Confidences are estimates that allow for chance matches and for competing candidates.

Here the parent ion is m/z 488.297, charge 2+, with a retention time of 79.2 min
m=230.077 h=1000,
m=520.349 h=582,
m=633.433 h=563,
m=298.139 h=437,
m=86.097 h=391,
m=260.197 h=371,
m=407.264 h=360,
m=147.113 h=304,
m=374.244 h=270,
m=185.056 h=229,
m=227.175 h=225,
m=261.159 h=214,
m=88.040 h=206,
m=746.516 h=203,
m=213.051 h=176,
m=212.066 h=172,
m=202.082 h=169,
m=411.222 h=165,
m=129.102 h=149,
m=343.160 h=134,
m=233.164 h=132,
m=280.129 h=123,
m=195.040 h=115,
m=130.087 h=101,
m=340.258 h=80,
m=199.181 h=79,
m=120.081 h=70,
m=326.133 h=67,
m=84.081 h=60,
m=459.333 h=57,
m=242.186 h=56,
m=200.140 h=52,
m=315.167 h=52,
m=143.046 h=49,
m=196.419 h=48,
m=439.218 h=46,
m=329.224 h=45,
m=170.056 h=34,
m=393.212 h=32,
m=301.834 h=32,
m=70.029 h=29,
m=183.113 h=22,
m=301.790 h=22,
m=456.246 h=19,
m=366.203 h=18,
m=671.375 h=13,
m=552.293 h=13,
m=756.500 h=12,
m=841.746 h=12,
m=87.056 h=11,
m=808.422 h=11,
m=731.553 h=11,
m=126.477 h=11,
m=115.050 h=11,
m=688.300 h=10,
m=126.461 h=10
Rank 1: DNILLFLK - 0.99
Molecular formula: C47H78N10O12 | Share of listed intensity explained: 79% | Taxon: Sordaria macrospora | Measured neutral mass: 974.579 Da
Ions assigned:
230.077 → b2
520.349 → y4
633.433 → y5
86.097 → L/I immonium
260.197 → y2
407.264 → y3
147.113 → y1
374.244 → internal LLF
227.175 → internal IL
261.159 → internal LF
88.040 → a1
746.516 → y6
213.051 → b2-NH3
212.066 → b2-H2O
202.082 → a2
129.102 → y1-H2O
343.160 → b3
233.164 → internal LF-CO
130.087 → y1-NH3
340.258 → internal ILL
199.181 → internal IL-CO
120.081 → F immonium
326.133 → b3-NH3
84.081 → K-NH3 immonium
242.186 → y2-H2O
315.167 → a3
439.218 → b4-NH3
456.246 → b4
87.056 → N immonium

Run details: Sample species: Sordaria macrospora. Sample conditions: strain: R19027 (wild type); genotype: wild type; genome: PRJNA391581; material: mycelium; time: 7 days; medium: BMM liquid medium; method: trypsin digestion, pH 8. Proteins were subjected to digestion with trypsin.